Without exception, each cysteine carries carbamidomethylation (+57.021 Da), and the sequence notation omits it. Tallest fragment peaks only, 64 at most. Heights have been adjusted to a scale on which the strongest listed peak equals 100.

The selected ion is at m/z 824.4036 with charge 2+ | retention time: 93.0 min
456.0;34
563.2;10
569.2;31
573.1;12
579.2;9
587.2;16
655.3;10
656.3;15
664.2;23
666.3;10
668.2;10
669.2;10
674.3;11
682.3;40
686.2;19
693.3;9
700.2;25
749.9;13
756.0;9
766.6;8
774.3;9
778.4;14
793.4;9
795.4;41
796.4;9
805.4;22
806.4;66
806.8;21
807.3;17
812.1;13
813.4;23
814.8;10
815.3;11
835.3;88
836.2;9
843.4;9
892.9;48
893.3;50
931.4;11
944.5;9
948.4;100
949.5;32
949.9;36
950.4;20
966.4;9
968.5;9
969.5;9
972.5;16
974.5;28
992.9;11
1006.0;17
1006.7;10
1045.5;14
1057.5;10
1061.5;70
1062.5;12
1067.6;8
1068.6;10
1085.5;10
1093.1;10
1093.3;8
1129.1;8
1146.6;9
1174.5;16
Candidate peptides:
#1 ETGADIILGNTYHLM [high]
Modifications: none; Formula: C72H114N18O24S; Cleavages seen: 7 of 14; Measured neutral mass: 1646.793 Da; Cleavage: one end was not made by the enzyme
Identified fragments:
456.0;34 <b_5-H2O>
563.2;10 <y_4>
569.2;31 <b_6-H2O>
573.1;12 <unassigned>
579.2;9 <unassigned>
587.2;16 <b_6>
655.3;10 <unassigned>
656.3;15 <unassigned>
664.2;23 <y_5>
666.3;10 <unassigned>
668.2;10 <unassigned>
669.2;10 <unassigned>
674.3;11 <unassigned>
682.3;40 <b_7-H2O>
686.2;19 <unassigned>
693.3;9 <unassigned>
700.2;25 <b_7>
749.9;13 <unassigned>
756.0;9 <unassigned>
766.6;8 <unassigned>
774.3;9 <unassigned>
778.4;14 <y_6>
793.4;9 <unassigned>
795.4;41 <b_8-H2O>
796.4;9 <b_8-H2O iso1>
805.4;22 <unassigned>
806.4;66 <unassigned>
806.8;21 <unassigned>
807.3;17 <unassigned>
812.1;13 <unassigned>
813.4;23 <b_8>
814.8;10 <unassigned>
815.3;11 <parent-H2O 2+>
835.3;88 <y_7>
836.2;9 <y_7 iso1>
843.4;9 <unassigned>
892.9;48 <unassigned>
893.3;50 <unassigned>
931.4;11 <y_8-NH3>
944.5;9 <unassigned>
948.4;100 <y_8>
949.5;32 <y_8 iso1>
949.9;36 <unassigned>
950.4;20 <unassigned>
966.4;9 <b_10-H2O>
968.5;9 <unassigned>
969.5;9 <unassigned>
972.5;16 <unassigned>
974.5;28 <unassigned>
992.9;11 <unassigned>
1006.0;17 <unassigned>
1006.7;10 <unassigned>
1045.5;14 <unassigned>
1057.5;10 <unassigned>
1061.5;70 <y_9>
1062.5;12 <y_9 iso1>
1067.6;8 <unassigned>
1068.6;10 <unassigned>
1085.5;10 <b_11>
1093.1;10 <unassigned>
1093.3;8 <unassigned>
1129.1;8 <unassigned>
1146.6;9 <unassigned>
1174.5;16 <y_10>

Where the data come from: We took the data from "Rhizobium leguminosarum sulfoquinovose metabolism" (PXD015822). The sample comes from Rhizobium cf. leguminosarum. The sample: material: whole cell lysate; treatment: sulfoquinovose. The peptides result from digestion with trypsin. Instrument used: LTQ Orbitrap Elite. Fragmentation used: CID. Low-resolution MS/MS; allow 0.5 m/z on fragment masses.